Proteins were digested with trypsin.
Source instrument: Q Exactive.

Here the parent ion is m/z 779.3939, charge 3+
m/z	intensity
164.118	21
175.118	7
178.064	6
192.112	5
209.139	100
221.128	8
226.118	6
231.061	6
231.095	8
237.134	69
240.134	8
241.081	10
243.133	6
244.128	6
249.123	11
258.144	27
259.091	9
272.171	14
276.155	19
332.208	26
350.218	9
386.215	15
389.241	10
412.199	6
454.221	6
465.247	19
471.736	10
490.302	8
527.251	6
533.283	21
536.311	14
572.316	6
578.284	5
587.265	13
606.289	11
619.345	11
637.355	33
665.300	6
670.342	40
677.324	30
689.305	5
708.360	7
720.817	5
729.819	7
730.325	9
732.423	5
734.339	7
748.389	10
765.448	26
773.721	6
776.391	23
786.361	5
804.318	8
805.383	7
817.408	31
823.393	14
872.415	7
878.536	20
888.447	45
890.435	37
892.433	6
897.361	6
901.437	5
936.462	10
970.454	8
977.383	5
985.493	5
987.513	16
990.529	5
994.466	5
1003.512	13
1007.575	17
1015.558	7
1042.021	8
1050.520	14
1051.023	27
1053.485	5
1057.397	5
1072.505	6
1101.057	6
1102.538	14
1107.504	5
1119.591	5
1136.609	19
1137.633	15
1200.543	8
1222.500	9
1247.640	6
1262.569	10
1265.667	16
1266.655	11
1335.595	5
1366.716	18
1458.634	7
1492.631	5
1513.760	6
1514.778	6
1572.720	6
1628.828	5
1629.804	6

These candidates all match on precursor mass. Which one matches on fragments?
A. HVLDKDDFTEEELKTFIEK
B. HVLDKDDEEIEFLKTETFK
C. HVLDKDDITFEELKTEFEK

A, HVLDKDDFTEEELKTFIEK.

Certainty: 99%
Interpreted peaks: y2+ at 276.16; y3+ at 389.24; y4+ at 536.31; y5+ at 637.36; y6+ at 765.45; y7+ at 878.54; y8+ at 1007.58; y9+ at 1136.61; y10+ at 1265.67; y11+ at 1366.72; y12+ at 1513.76; y13+ at 1628.83; y14++ at 872.42; y15++ at 936.46; y17++ at 1050.52; b2+ at 237.13; b3+ at 350.22; b4+ at 465.25; b6+ at 708.36; b7+ at 823.39; b7++ at 412.20; b8+ at 970.45; b10+ at 1200.54; b11++ at 665.30; b12+ at 1458.63; b12++ at 729.82; b13++ at 786.36; y2-H2O+ at 258.14; y5-H2O+ at 619.35; y9-NH3+ at 1119.59; y10-H2O+ at 1247.64; y12-H2O++ at 748.39; y17-NH3++ at 1042.02; b3-H2O+ at 332.21; b7-H2O+ at 805.38; b9-H2O+ at 1053.49; b9-H2O++ at 527.25; b12-H2O++ at 720.82; b15-NH3++ at 892.43; a2+ at 209.14; p-NH3+++ at 773.72; internal-FT-CO at 221.13; internal-DD at 231.06; internal-TE at 231.10; internal-EE-H2O at 241.08; internal-EL at 243.13; internal-DK at 244.13; internal-FT at 249.12; internal-EE at 259.09; internal-LKTF at 490.30; b12++ isotope at 730.33; y17++ isotope at 1051.02